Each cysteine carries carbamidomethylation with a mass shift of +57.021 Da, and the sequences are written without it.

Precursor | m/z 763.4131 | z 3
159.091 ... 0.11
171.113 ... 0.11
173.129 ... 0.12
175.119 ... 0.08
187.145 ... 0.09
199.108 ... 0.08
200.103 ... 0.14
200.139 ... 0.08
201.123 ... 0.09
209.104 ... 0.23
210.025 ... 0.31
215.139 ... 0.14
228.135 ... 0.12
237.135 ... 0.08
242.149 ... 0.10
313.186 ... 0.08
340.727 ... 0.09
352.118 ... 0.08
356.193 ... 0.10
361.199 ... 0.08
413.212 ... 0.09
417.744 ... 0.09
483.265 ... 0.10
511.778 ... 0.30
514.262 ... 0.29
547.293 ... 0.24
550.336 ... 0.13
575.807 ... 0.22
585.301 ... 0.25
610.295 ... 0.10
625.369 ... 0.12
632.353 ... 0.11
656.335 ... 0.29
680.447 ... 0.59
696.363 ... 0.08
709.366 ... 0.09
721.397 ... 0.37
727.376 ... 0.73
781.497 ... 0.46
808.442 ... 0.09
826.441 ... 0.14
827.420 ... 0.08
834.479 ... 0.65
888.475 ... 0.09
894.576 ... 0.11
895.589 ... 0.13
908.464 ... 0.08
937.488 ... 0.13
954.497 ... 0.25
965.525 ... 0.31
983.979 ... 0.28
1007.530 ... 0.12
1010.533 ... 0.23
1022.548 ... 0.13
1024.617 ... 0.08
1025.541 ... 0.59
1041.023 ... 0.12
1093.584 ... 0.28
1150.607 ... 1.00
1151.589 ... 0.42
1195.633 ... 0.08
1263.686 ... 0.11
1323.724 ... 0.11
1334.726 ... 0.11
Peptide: HVTVIGGGLMGAGIAQVAAATGHTV
Confidence: 99%
Molecular formula: C99H166N30O30S
Mass error: +3.0 ppm
Bonds covered: 17 of 24
From protein: Hydroxyacyl-coenzyme A dehydrogenase, mitochondrial (HADH, Q16836)
Protein positions: 29-53
Ion assignments:
171.113  int(IG)
200.103  int(AQ)
200.139  int(QV-CO)
201.123  y2-H2O
228.135  int(QV)
237.135  b2
242.149  int(AGI)
313.186  int(IAQ)
356.193  y3
361.199  b8²⁺
413.212  y4
417.744  b9²⁺
483.265  b10²⁺
511.778  b11²⁺
514.262  y5
547.293  b12²⁺
550.336  b5
575.807  b13²⁺
585.301  y6
632.353  b14²⁺
656.335  y7
709.366  y8-H2O
721.397  b8
727.376  y8
808.442  y9-H2O
826.441  y9
834.479  b9
937.488  y10-NH3
954.497  y10
965.525  b10
1007.530  y11-H2O
1022.548  b11
1025.541  y11
1093.584  b12
1150.607  b13
1195.633  y13
1263.686  b14
1334.726  b15

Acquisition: The sample was sourced from Homo sapiens. Recorded for this sample: material: lung tissue; clinical group: lung adenocarcinoma tumor; method: nanoLC-MS/MS, Q Exactive Plus, data-dependent, label-free. Peptide fragmentation: HCD.